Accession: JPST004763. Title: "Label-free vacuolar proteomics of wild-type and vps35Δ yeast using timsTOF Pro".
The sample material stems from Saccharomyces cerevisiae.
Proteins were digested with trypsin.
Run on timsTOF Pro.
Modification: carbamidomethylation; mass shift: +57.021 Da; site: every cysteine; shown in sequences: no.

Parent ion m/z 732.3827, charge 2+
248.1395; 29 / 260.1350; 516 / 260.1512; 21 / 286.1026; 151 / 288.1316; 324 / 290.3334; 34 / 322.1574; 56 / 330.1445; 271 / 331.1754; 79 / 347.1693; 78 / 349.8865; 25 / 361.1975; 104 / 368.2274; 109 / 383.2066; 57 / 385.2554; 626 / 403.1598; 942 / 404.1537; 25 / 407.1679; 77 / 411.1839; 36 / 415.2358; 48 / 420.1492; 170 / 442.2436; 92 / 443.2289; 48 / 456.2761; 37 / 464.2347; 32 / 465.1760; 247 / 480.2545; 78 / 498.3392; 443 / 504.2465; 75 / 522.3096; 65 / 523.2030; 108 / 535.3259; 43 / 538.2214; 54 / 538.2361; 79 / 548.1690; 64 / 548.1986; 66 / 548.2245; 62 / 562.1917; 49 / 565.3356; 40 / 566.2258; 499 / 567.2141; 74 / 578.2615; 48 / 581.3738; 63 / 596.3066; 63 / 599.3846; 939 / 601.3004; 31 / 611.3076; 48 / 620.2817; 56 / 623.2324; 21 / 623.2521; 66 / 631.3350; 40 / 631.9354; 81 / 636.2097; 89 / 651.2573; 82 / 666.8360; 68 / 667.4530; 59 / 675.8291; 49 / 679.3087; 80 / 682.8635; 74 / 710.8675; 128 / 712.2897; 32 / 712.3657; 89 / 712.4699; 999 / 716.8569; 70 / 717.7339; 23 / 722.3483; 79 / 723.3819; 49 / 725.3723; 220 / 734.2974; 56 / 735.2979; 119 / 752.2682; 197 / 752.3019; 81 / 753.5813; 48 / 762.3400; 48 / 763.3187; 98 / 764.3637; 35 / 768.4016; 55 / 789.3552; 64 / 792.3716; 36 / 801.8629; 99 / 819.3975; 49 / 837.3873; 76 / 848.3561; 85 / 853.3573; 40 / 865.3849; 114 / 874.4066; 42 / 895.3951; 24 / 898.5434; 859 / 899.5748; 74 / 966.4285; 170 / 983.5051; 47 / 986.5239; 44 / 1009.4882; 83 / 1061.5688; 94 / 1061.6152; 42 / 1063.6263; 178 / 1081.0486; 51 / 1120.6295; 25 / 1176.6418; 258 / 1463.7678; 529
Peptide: TWDYWLTLPIR (99%)
Molecular formula: C72H102N16O17
Monoisotopic mass: 1462.7609 Da
Explained intensity: 60%
Backbone bonds with an ion: 7 of 10
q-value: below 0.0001
Organism: Saccharomyces cerevisiae
Assignments:
- a2, 260.1350
- b2, 288.1316
- y3-NH3, 368.2274
- y3, 385.2554
- b3, 403.1598
- int. WDY, 465.1760
- y4, 498.3392
- y8-H2O^2+, 522.3096
- b4, 566.2258
- int. DYWL, 578.2615
- y5-H2O, 581.3738
- y5, 599.3846
- int. WDYW, 651.2573
- y6, 712.4699
- p-H2O^2+, 723.3819
- b5-H2O, 734.2974
- b5, 752.3019
- a6, 837.3873
- b6, 865.3849
- y7, 898.5434
- b7, 966.4285
- y8, 1061.6152
- y9, 1176.6418
- p, 1463.7678